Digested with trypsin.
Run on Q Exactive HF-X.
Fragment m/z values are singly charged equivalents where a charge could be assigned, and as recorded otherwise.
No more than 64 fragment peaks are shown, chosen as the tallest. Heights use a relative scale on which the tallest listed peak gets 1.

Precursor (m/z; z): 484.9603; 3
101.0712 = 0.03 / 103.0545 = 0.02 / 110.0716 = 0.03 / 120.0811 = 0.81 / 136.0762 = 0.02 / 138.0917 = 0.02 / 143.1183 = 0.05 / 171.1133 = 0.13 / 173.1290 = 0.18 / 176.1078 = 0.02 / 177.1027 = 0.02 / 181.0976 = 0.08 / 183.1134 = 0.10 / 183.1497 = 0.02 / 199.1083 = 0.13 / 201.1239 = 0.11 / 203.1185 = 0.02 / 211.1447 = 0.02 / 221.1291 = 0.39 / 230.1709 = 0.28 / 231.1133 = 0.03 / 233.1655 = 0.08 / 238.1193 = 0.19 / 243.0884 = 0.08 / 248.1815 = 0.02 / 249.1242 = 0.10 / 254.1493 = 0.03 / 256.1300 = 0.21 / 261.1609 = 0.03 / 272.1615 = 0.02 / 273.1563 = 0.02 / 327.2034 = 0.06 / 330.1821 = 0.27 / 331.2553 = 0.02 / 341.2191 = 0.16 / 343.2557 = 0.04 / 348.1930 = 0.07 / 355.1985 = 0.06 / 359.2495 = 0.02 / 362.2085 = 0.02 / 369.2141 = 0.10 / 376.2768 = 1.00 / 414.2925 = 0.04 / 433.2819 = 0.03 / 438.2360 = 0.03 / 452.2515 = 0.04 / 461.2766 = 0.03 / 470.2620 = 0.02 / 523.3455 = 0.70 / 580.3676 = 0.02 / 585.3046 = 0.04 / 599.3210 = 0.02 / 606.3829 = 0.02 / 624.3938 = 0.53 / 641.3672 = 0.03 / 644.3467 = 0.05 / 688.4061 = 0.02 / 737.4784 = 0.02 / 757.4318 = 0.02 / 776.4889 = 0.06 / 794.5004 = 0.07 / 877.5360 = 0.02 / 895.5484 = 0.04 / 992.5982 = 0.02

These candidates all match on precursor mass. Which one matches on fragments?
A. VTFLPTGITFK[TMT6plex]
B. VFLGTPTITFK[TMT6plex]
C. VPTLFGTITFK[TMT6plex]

A, sequence VTFLPTGITFK[TMT6plex].

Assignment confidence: confident
Matched peaks:
- 376.2768: y1+
- 523.3455: y2+
- 624.3938: y3+
- 737.4784: y4+
- 794.5004: y5+
- 895.5484: y6+
- 992.5982: y7+
- 201.1239: b2+
- 348.1930: b3+
- 461.2766: b4+
- 359.2495: y1-NH3+
- 606.3829: y3-H2O+
- 776.4889: y5-H2O+
- 877.5360: y6-H2O+
- 183.1134: b2-H2O+
- 330.1821: b3-H2O+
- 641.3672: b6-H2O+
- 173.1290: a2+
- 433.2819: a4+
- 143.1183: internal GI-CO
- 171.1133: internal GI
- 181.0976: internal PT-H2O
- 183.1497: internal LP-CO
- 199.1083: internal PT
- 211.1447: internal LP
- 221.1291: internal TF-CO
- 231.1133: internal TF-H2O
- 233.1655: internal FL-CO
- 238.1193: internal PTG-H2O
- 249.1242: internal TF
- 254.1493: internal TGI-H2O
- 256.1300: internal PTG
- 261.1609: internal FL
- 272.1615: internal TGI
- 362.2085: internal TFL
- 369.2141: internal LPTG
- 470.2620: internal PTGIT
- 120.0811: imm. F
- 230.1709: whole tag